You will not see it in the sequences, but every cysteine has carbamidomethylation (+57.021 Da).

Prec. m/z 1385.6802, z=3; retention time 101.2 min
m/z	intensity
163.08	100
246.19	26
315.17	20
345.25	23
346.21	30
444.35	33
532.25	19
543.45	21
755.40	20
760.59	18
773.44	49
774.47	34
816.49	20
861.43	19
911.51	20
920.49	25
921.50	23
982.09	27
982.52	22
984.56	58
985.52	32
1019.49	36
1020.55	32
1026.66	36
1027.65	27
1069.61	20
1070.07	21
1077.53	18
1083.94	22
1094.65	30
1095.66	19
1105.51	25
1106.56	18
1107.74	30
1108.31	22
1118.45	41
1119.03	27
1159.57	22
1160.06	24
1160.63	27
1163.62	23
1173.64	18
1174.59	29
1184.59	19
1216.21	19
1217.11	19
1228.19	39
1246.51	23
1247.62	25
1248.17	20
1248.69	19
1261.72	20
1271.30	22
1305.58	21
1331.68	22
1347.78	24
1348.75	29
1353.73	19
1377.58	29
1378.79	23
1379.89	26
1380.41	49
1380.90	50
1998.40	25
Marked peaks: none
Interpretation: no reliable match
Precursor neutral mass: 4154.019 Da

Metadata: This one is from Homo sapiens. The digestion used trypsin. Measured on Orbitrap Fusion Lumos (HCD). Fragment tolerance: 0.5 m/z.